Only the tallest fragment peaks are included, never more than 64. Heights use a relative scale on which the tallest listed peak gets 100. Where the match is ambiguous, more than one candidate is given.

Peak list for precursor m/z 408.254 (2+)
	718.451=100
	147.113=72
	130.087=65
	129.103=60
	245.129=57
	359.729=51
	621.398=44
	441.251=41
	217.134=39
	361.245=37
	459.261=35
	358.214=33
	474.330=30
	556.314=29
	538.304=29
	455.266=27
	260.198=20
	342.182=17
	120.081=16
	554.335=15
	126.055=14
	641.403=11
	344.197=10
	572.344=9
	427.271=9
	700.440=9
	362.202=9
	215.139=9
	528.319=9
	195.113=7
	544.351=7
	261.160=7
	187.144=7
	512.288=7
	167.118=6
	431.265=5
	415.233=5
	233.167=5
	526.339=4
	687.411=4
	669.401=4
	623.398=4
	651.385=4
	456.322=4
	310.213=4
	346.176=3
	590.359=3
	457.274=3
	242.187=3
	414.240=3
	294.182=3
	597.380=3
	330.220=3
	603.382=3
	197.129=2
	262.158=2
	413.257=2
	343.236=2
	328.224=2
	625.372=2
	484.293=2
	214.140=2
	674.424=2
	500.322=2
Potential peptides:
* PPFLTLK [firm, 99%]
Modified residues: none | Formula: C41H66N8O9 | Theoretical neutral mass: 814.4953 Da | Matched intensity: 84% | Cleavages seen: 6 of 6 | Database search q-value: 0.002 | Precursor neutral mass: 814.493 Da
Peak annotations:
147.113  y1
260.198  y2
361.245  y3
474.330  y4
621.398  y5
718.451  y6
359.729  y6++
195.113  b2
342.182  b3
455.266  b4
556.314  b5
669.401  b6
129.103  y1-H2O
130.087  y1-NH3
242.187  y2-H2O
343.236  y3-H2O
456.322  y4-H2O
603.382  y5-H2O
700.440  y6-H2O
538.304  b5-H2O
651.385  b6-H2O
167.118  a2
427.271  a4
528.319  a5
641.403  a6
187.144  LT-CO internal
197.129  LT-H2O internal
215.139  LT internal
217.134  PF-CO internal
233.167  FL-CO internal
245.129  PF internal
261.160  FL internal
310.213  LTL-H2O internal
328.224  LTL internal
358.214  PFL internal
459.261  PFLT internal
572.344  PFLTL internal
120.081  immonium F

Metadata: The peptides come from proteins digested with trypsin. The experiment used HCD for fragmentation.